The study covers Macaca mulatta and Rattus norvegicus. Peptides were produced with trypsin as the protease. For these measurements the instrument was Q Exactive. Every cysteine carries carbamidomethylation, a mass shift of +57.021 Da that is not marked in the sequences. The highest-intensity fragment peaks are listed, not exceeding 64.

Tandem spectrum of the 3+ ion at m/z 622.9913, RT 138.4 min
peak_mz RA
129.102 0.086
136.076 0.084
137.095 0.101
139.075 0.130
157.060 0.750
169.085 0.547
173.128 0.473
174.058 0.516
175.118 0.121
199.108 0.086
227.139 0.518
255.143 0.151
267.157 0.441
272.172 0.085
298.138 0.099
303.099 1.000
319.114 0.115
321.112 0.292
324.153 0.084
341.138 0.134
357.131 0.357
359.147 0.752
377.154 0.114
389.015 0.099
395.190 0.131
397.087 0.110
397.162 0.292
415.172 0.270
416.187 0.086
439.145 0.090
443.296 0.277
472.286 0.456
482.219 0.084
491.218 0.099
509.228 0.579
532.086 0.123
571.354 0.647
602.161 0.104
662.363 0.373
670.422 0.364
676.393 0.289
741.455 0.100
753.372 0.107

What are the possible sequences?
  [+42.0106]-MELQPPEASTAVVSIPR	99%

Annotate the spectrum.
174.058,b1
175.118,y1
255.143,y2-NH3
272.172,y2
298.138,internal-PEA
303.099,b2
324.153,internal-PPE
395.190,internal-PPEA
416.187,b3
472.286,y4
482.219,internal-PPEAS
571.354,y5
662.363,y13(2+)
670.422,y6
741.455,y7

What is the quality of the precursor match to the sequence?
The theoretical value, m/z 622.9925, yields a relative error of -1.9 ppm.

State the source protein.
Amino acid transporter heavy chain SLC3A2 (EGK_06090, G7NCR8, Macaca mulatta), residues 1 to 17 (not unique: other genes encoding it, 1).

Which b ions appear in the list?
b1, b2 and b3.